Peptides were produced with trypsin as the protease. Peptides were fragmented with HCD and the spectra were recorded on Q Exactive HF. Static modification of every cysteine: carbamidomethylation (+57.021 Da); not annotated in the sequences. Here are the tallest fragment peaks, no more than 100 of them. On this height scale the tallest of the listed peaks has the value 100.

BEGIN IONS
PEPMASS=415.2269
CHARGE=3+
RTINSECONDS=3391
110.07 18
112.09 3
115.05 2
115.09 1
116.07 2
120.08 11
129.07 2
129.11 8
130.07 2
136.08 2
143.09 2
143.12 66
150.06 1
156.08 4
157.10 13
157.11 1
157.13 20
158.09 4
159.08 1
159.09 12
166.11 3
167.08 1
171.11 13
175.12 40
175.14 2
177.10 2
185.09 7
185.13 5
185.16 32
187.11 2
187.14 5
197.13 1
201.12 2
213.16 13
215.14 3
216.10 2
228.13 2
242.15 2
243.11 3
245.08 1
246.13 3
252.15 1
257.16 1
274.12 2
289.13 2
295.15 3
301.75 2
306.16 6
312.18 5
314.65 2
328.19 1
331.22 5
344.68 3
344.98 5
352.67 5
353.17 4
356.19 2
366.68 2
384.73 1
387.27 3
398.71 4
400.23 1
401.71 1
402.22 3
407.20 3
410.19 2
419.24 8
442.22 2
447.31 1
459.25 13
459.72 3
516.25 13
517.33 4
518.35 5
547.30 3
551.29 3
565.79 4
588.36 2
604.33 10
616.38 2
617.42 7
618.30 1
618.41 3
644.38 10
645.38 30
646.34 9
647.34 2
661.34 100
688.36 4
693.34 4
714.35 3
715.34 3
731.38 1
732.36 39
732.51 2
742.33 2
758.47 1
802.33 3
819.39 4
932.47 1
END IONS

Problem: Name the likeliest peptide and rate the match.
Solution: LVLVDEEDRR
How sure: confident

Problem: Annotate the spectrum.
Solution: 175.12 = y1+ | 331.22 = y2+ | 166.11 = y2++ | 352.67 = y5++ | 410.19 = y6++ | 459.72 = y7++ | 516.25 = y8++ | 565.79 = y9++ | 213.16 = b2+ | 157.11 = y1-H2O+ | 158.09 = y1-NH3+ | 802.33 = y6-NH3+ | 185.16 = a2+ | 112.09 = imm(R-NH3)

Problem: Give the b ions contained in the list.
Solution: b2.

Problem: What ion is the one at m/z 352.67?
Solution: That's y5++ at m/z 352.67, in other words the last 5 residues (EEDRR), charge 2+.

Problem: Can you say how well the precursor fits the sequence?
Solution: The theoretical value, m/z 415.2262, yields a relative error of +1.7 ppm.

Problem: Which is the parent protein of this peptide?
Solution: Vacuolar protein sorting-associated protein 26A (VPS26A, O75436), residues 276 to 285.